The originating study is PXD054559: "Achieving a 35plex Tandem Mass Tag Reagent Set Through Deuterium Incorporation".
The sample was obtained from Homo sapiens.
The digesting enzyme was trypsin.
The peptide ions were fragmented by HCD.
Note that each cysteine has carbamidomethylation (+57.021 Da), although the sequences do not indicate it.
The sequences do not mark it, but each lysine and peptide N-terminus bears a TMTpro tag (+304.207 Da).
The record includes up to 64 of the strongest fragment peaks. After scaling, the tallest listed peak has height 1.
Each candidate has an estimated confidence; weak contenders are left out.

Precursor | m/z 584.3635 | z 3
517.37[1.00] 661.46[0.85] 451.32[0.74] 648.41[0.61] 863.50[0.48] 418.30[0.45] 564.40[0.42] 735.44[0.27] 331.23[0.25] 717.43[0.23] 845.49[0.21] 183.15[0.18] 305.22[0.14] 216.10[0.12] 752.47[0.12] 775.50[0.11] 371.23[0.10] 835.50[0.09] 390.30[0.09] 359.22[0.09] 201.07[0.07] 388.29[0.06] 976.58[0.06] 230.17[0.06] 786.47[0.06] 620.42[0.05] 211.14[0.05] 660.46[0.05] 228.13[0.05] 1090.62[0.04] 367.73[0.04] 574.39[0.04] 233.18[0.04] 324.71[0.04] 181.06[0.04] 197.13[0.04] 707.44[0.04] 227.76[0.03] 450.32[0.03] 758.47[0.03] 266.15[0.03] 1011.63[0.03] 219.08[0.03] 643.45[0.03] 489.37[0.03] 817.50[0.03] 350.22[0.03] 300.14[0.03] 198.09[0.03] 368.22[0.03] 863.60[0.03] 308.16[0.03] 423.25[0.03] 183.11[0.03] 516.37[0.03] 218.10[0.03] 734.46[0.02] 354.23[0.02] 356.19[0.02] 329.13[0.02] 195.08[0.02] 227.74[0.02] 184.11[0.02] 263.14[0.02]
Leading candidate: IVMSQLNPLK - 99%
Molecular formula: C67[13C]14H141N15[15N]4O20S; Bonds covered: 9 of 9; Observed mass: 1750.069 Da; Order not fixed by the main ion series: none
Explained peaks:
517.37 b(2)
661.46 y(3)
451.32 y(1)
648.41 b(3)
863.50 b(5)
418.30 b(1)
564.40 y(2)
735.44 b(4)
331.23 y(3)²⁺
717.43 b(4)-H2O
845.49 b(5)-H2O
183.15 internal PL-CO
305.22 cleaved tag
216.10 internal SQ
775.50 y(4)
835.50 a(5)
390.30 a(1)
201.07 internal MS-H2O
976.58 b(6)
620.42 a(3)
211.14 internal PL
228.13 internal LN
1090.62 b(7)
707.44 a(4)
758.47 y(4)-NH3
219.08 internal MS
643.45 y(3)-H2O
489.37 a(2)
198.09 internal SQ-H2O